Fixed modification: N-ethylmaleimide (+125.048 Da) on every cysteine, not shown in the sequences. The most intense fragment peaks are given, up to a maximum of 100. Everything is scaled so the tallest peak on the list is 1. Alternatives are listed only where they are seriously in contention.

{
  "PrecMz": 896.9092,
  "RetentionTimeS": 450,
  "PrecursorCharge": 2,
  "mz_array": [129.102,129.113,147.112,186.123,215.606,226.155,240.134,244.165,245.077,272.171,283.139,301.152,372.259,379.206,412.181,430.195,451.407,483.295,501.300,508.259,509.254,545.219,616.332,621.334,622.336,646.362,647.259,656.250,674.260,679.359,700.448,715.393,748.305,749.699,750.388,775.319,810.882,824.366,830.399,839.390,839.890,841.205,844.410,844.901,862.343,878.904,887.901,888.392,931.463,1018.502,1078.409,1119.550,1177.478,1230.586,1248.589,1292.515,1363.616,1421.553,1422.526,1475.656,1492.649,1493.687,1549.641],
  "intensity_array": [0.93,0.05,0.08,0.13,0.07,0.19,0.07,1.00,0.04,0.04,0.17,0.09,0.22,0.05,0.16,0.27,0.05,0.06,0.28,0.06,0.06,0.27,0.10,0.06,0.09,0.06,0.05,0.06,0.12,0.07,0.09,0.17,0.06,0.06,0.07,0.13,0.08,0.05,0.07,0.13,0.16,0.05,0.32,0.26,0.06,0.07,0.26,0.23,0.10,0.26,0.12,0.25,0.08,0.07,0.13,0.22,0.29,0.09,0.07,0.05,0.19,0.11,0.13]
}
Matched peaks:
147.112: y1
244.165: y2
372.259: y3
501.300: y4
616.332: y5
715.393: y6
931.463: y8
1018.502: y9
1119.550: y10
1248.589: y11
1363.616: y12
1492.649: y13
810.882: y14++
839.390: y15++
301.152: b3
430.195: b4
545.219: b5
674.260: b6
775.319: b7
862.343: b8
1078.409: b10
1177.478: b11
1292.515: b12
1421.553: b13
1549.641: b14
129.102: y1-H2O
226.155: y2-H2O
483.295: y4-H2O
1230.586: y11-H2O
1475.656: y13-NH3
830.399: y15-H2O++
283.139: b3-H2O
412.181: b4-H2O
656.250: b6-H2O
887.901: precursor-H2O++
888.392: precursor-NH3++
186.123: internal GK
245.077: internal ED
839.890: y15++ isotope
Assignment: DGKEDETSTDVDEKPK (0.99)
PTMs: none | Elemental formula: C72H117N19O34 | Precursor error: +1.6 ppm | Explained intensity: 79% | Bonds covered: 14 of 15 | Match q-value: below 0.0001 | Protein match: Monocarboxylate transporter 1 (Slc16a1, P53987) | Residues: 453-468 | Organism: Rattus norvegicus | Neutral mass: 1791.804 Da

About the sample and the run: Taxonomy: Rattus norvegicus. Conditions of this sample: material: cardiac mitochondria; treatment: ex vivo ischemia-reperfusion; medium: hyperglycemic Krebs-Henseleit buffer. Enzyme: trypsin. MS used: Q Exactive HF.